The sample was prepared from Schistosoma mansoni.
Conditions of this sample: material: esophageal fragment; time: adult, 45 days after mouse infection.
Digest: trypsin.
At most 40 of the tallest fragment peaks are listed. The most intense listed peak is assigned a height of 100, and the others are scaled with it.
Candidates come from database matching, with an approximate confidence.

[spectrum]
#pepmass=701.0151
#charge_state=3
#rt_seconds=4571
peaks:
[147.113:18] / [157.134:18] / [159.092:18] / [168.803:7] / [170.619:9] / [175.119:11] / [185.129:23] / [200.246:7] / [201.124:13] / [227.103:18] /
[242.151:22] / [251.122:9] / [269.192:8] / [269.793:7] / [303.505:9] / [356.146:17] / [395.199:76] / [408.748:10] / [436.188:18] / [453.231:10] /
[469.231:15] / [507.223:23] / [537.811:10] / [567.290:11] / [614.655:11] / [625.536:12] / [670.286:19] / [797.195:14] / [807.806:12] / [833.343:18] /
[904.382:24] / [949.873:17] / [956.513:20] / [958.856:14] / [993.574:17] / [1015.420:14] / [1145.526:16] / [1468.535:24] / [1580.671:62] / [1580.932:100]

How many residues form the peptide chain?
Residues: 18.

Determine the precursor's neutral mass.
Result 2100.023 Da; calc: (m/z − 1.00728) × 3.

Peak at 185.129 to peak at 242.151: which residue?
The gap amounts to 57.022; the matching residue is glycine (G) at residue mass 57.021.

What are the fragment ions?
147.11  y(1)
436.19  y(3)
507.22  y(4)
670.29  y(5)
833.34  y(6)
904.38  y(7)
1145.53  y(9)
185.13  b(2)
242.15  b(3)
956.51  b(9)
1015.42  y(8)-NH3
157.13  a(2)
356.15  int(PEE)
469.23  int(PEEL)

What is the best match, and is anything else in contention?
ALGFPEELVIQAYYAC[+57.0215]EK
Certainty: firm, 99%

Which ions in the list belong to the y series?
y1, y3, y4, y5, y6, y7 and y9.

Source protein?
UV excision repair protein RAD23 (Rad23, A9CBJ4), residues 318 to 335.

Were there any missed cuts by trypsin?
None were missed.

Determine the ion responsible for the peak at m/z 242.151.
The peak at m/z 242.151 is b(3): the first 3 residues (ALG), charge 1+.